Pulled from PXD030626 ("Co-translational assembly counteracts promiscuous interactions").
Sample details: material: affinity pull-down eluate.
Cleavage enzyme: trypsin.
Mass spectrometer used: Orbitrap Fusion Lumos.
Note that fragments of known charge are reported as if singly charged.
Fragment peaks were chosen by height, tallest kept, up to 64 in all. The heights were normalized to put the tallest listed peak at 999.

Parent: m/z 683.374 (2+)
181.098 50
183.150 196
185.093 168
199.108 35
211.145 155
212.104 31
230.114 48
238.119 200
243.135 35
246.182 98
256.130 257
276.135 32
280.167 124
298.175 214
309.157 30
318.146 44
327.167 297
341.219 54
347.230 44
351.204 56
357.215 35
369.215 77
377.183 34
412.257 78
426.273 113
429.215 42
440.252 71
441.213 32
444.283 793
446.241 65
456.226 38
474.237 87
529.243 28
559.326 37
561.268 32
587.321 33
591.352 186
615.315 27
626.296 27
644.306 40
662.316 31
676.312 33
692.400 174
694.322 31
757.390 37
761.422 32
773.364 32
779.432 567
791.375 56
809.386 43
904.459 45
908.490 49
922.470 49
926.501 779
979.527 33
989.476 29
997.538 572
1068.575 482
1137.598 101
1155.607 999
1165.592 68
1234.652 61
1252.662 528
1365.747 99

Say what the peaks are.
246.18 -> y2 +VK; 347.23 -> y3 +T; 444.28 -> y4 +P; 591.35 -> y5 +F; 692.40 -> y6 +T; 779.43 -> y7 +S; 926.50 -> y8 +F; 997.54 -> y9 +A; 1068.58 -> y10 +A; 1155.61 -> y11 +S; 1252.66 -> y12 +P; 211.15 -> b2 +LP; 298.18 -> b3 +S; 369.22 -> b4 +A; 440.25 -> b5 +A; 587.32 -> b6 +F; 922.47 -> b9 +STF; 426.27 -> y4-H2O; 761.42 -> y7-H2O; 908.49 -> y8-H2O; 979.53 -> y9-H2O; 1137.60 -> y11-H2O; 1234.65 -> y12-H2O; 280.17 -> b3-H2O; 351.20 -> b4-H2O; 757.39 -> b8-H2O; 904.46 -> b9-H2O; 183.15 -> a2; 341.22 -> a4; 412.26 -> a5; 559.33 -> a6; 1365.75 -> prec; 181.10 -> int. PT-H2O; 185.09 -> int. PS; 199.11 -> int. PT; 212.10 -> int. SAA-H2O; 230.11 -> int. SAA; 238.12 -> int. PSA-H2O; 256.13 -> int. PSA; 327.17 -> int. PSAA; 377.18 -> int. SAAF; 474.24 -> int. PSAAF; 561.27 -> int. PSAAFS

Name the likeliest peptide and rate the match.
LPSAAFSTFPTVK (confidence 0.99)

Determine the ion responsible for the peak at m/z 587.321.
The peak at m/z 587.321 belongs to b6, i.e. the first 6 residues (LPSAAF), charge 1+.

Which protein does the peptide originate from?
Acetyl-CoA carboxylase (ACC1, Q00955), residues 1135 to 1147.

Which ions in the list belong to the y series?
y2, y3, y4, y5, y6, y7, y8, y9, y10, y11 and y12.